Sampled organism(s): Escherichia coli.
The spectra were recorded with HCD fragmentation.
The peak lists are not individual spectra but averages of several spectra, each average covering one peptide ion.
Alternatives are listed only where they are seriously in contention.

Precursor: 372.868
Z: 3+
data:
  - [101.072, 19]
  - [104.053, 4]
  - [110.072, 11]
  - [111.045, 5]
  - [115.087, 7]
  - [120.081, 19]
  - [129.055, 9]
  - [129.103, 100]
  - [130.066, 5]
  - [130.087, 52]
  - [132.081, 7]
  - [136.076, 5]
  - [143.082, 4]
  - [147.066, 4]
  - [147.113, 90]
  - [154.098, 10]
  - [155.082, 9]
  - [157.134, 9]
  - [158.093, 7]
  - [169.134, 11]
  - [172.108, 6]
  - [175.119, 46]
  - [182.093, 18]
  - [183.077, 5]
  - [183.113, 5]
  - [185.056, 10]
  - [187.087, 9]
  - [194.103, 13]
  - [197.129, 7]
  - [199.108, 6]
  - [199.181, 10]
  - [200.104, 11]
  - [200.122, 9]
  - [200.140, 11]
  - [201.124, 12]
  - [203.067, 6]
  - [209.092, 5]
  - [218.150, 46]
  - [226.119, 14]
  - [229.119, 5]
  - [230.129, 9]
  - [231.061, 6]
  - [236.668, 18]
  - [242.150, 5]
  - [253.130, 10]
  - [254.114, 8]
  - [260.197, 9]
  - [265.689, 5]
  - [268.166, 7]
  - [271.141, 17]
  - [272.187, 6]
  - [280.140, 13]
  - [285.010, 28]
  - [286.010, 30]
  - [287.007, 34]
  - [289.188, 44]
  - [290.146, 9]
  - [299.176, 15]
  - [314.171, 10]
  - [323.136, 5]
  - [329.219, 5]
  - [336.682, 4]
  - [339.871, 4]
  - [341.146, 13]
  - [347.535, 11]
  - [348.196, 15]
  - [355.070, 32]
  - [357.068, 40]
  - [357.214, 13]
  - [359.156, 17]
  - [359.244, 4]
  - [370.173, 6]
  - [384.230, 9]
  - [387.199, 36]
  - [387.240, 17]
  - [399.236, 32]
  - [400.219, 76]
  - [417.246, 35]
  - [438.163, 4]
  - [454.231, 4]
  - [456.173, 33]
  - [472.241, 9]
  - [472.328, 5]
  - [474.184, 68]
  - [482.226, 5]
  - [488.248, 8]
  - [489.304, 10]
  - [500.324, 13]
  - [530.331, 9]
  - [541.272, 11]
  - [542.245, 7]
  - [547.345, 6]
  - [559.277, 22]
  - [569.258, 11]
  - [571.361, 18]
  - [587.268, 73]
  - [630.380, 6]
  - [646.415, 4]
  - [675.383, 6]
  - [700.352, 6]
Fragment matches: 147.113 (y1 +K), 218.150 (y2 +A), 289.188 (y3 +A), 417.246 (y4 +Q), 530.331 (y5 +L), 231.061 (b2 +DD), 359.156 (b3 +K), 474.184 (b4 +D), 587.268 (b5 +L), 700.352 (b6 +L), 129.103 (y1-H2O), 130.087 (y1-NH3), 200.140 (y2-H2O), 201.124 (y2-NH3), 399.236 (y4-H2O), 400.219 (y4-NH3), 341.146 (b3-H2O), 456.173 (b4-H2O), 569.258 (b5-H2O), 203.067 (a2), 559.277 (a5), 271.141 (int(QAA)), 357.214 (int(KDL)), 384.230 (int(LQAA)), 472.241 (int(DKDL)), 101.072 (immonium Q)
Candidate: DDKDLLQAAK [99%]
Molecular formula: C47H81N13O18 | Share of listed intensity explained: 51% | Bonds covered: 8 of 9 | From protein: Cyclic di-GMP-binding protein (bcsB, P37652) | Protein positions: 321-330